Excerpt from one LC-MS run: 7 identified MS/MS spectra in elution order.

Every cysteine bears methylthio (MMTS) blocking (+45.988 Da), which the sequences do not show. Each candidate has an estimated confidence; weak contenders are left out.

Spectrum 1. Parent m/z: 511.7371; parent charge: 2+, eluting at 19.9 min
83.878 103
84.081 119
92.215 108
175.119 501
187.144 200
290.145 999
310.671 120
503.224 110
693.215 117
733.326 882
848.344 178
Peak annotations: y(1) +R (175.12); y(2) +D (290.15); b(7) (733.33); b(8) +D (848.34); precursor-NH3²⁺ (503.22)
Shortlist:
1. RGSGPYDDR (confidence 0.90)
Theoretical neutral mass: 1021.4577 Da | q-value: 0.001

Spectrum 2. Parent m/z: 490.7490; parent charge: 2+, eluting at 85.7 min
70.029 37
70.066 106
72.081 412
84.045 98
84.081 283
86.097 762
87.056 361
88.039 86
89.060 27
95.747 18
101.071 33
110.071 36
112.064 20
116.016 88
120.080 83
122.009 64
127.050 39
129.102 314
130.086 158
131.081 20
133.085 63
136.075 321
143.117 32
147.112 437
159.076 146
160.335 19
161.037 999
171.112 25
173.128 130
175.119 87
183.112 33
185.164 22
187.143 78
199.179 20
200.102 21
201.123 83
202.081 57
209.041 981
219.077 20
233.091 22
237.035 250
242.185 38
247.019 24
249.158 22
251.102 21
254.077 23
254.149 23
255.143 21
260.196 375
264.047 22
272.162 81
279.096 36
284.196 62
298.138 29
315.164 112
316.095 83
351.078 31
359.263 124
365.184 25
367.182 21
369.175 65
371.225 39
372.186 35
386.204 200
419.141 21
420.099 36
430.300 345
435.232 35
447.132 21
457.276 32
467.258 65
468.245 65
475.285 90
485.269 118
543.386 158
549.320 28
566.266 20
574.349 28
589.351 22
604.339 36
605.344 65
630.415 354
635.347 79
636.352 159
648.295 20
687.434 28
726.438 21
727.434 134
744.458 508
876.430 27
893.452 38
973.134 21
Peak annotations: y(1) +K (147.11); y(2) +L (260.20); y(3) +V (359.26); y(4) +A (430.30); y(5) +I (543.39); y(6) +S (630.42); y(7) +N (744.46); y(8) +C (893.45); b(2) +SC (237.04); b(3) +N (351.08); y(1)-H2O (129.10); y(1)-NH3 (130.09); y(2)-H2O (242.19); y(7)-NH3 (727.43); y(8)-NH3 (876.43); b(4)-H2O (420.10); a(2) (209.04); int(AV-CO) (143.12); int(AV) (171.11); int(SI-CO) (173.13); int(SI-H2O) (183.11); int(SI) (201.12); int(NS) (202.08); int(SIA-H2O) (254.15); int(CN) (264.05); int(SIA) (272.16); int(IAV) (284.20); int(NSI) (315.16); int(SIAV) (371.23); int(NSIA) (386.20); imm V (72.08); imm K-NH3 (84.08); imm L/I (86.10); imm N (87.06)
Shortlist:
1. SCNSIAVLK (confidence 0.99)
Theoretical neutral mass: 979.4831 Da | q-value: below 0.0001

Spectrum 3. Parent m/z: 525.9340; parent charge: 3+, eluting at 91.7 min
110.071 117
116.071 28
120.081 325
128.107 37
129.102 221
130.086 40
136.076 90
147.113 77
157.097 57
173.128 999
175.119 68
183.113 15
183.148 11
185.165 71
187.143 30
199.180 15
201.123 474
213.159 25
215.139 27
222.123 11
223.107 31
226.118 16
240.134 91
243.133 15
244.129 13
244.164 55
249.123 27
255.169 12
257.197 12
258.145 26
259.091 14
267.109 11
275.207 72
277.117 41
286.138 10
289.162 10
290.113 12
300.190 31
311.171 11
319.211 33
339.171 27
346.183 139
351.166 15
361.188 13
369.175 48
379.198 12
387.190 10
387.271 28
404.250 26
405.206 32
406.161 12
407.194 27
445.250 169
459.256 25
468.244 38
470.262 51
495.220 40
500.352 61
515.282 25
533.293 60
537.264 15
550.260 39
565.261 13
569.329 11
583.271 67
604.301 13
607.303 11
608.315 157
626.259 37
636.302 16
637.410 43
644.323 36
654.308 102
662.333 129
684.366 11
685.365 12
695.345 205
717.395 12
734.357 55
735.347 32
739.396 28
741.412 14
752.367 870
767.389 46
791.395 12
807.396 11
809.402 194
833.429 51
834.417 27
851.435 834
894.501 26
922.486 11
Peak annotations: y(1) +K (147.11); y(2) +K (275.21); y(3) +E (404.25); y(4) +E (533.29); y(5) +E (662.33); y(6) +F (809.40); y(6)²⁺ (405.21); y(7) +L (922.49); b(2) +(-17.03)-QK (240.13); b(3) +E (369.18); b(4) +V (468.24); b(5) +D (583.27); b(6) +A (654.31); b(7) +L (767.39); y(1)-H2O (129.10); y(1)-NH3 (130.09); y(2)-H2O (257.20); y(4)-H2O (515.28); y(4)-H2O²⁺ (258.15); y(5)-H2O (644.32); y(6)-H2O (791.40); b(2)-H2O (222.12); b(2)-NH3 (223.11); b(3)-H2O (351.17); b(5)-H2O (565.26); b(6)-H2O (636.30); a(7) (739.40); int(VDA) (286.14); int(EEK) (387.19); int(FEE) (406.16); imm F (120.08)
Shortlist:
1. (-17.03)-QKEVDALFEEEKK (confidence 0.99)
Theoretical neutral mass: 1574.7828 Da | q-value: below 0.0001

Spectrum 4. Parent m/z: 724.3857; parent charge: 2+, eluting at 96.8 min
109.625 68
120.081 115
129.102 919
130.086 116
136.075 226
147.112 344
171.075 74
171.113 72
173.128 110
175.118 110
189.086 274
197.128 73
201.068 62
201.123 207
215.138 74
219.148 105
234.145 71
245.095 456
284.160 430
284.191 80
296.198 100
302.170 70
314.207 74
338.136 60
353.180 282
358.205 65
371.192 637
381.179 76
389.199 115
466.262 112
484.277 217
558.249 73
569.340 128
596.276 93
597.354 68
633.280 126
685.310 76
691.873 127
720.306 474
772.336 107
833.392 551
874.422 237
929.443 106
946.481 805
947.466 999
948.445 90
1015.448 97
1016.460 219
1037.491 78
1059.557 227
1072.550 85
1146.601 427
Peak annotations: y(1) +K (147.11); y(5) (633.28); y(6) +S (720.31); y(7) +I (833.39); y(8) +I (946.48); y(9) +I (1059.56); y(10) +S (1146.60); b(2) +ST (189.09); b(3) +I (302.17); b(4) +S (389.20); y(1)-H2O (129.10); y(1)-NH3 (130.09); y(8)-NH3 (929.44); b(2)-H2O (171.08); b(3)-H2O (284.16); b(4)-H2O (371.19); b(5)-H2O (484.28); b(6)-H2O (597.35); int(IS-CO) (173.13); int(TI-H2O) (197.13); int(IS) (201.12); int(TI) (215.14); int(ISI-H2O) (296.20); int(ISI) (314.21)
Shortlist:
1. STISIIISNNEEK (confidence 0.99)
Theoretical neutral mass: 1446.7566 Da | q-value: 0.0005

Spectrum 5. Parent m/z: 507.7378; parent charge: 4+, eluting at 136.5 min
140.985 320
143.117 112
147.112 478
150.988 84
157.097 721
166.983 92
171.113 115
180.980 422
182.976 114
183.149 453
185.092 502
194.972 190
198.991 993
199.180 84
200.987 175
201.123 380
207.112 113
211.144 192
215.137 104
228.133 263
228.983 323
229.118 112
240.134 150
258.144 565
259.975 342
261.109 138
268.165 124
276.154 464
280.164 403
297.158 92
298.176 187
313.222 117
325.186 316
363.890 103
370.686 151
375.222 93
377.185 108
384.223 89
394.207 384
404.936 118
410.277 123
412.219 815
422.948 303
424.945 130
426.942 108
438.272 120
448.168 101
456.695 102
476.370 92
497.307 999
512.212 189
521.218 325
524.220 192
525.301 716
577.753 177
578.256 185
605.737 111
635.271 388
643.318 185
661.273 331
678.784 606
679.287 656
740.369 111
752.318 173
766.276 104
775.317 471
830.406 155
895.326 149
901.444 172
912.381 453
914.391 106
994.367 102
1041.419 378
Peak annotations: y(1) +K (147.11); y(2) +E (276.15); y(3) +V (375.22); y(4) +C (524.22); y(5) +H (661.27); y(6) +N (775.32); y(7) +H (912.38); y(7)²⁺ (456.70); y(8) +E (1041.42); y(8)²⁺ (521.22); y(9)²⁺ +I (577.75); y(10)²⁺ +D (635.27); y(11)²⁺ +S (678.78); y(12)²⁺ +F (752.32); b(2) +SP (185.09); b(3) +L (298.18); b(5) +GG (412.22); b(6) +I (525.30); y(2)-H2O (258.14); y(8)-H2O²⁺ (512.21); b(3)-H2O (280.16); b(5)-H2O (394.21); a(2) (157.10); a(5) (384.22); a(6) (497.31); int(LG-CO) (143.12); int(LG) (171.11); int(PL-CO) (183.15); int(DI-CO) (201.12); int(PL) (211.14); int(LGG) (228.13); int(DI) (229.12); int(PLG) (268.17); int(PLGG) (325.19); int(PLGGI) (438.27); y(9)²⁺ isotope (578.26); y(11)²⁺ isotope (679.29)
Shortlist:
1. SPLGGIFSDIEHNHCVEK (confidence 0.99)
Theoretical neutral mass: 2026.9241 Da | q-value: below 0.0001

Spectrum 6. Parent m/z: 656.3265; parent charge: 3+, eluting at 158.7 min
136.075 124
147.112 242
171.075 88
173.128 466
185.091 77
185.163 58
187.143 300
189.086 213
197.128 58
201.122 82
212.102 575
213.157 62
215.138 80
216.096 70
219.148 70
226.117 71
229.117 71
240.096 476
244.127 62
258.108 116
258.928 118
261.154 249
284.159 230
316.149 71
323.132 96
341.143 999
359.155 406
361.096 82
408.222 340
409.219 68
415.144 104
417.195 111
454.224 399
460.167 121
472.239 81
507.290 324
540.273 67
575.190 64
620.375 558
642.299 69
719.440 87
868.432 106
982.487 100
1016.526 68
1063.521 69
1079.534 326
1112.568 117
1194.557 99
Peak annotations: y(1) +K (147.11); y(2) +N (261.15); y(3) +F (408.22); y(4) +V (507.29); y(5) +I (620.38); y(6) +V (719.44); y(7) +C (868.43); y(8) +N (982.49); y(9) +P (1079.53); y(9)²⁺ (540.27); y(10) +D (1194.56); b(2) +(+42.01)-SQ (258.11); b(3) +T (359.16); b(4) +I (472.24); y(2)-NH3 (244.13); b(2)-H2O (240.10); b(3)-H2O (341.14); b(4)-H2O (454.22); int(TS-H2O) (171.08); int(SL-CO) (173.13); int(VI-CO) (185.16); int(TI-CO) (187.14); int(TS) (189.09); int(TI-H2O) (197.13); int(SL) (201.12); int(PN) (212.10); int(VI) (213.16); int(TI) (215.14); int(LD) (229.12); int(SLD) (316.15); int(PNC) (361.10); int(TSLD) (417.20); int(PNCV) (460.17)
Shortlist:
1. (+42.01)-SQTITSLDPNCVIVFNK (confidence 0.99)
Theoretical neutral mass: 1965.9540 Da | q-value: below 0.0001

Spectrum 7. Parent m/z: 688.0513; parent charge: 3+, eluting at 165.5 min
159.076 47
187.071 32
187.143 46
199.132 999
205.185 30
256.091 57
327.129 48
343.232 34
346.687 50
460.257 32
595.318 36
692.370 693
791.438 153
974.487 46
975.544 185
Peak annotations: y(5) (595.32); y(6) +P (692.37); y(6)²⁺ (346.69); y(7) +V (791.44); b(2) +DA (187.07); b(11) (974.49); b(3)-H2O (256.09); b(4)-H2O (327.13); a(2) (159.08)
Shortlist:
1. DASAGLLAAGFIAIVPGYISR (confidence 0.90)
Theoretical neutral mass: 2061.1259 Da | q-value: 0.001

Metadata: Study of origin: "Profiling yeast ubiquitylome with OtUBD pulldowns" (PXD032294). The specimen is from Saccharomyces cerevisiae. Experimental condition: material: whole cell lysate, affinity pulldown eluate; medium: YPD; time: mid-exponential phase. Peptides were produced with trypsin as the protease. Acquisition instrument: Q Exactive.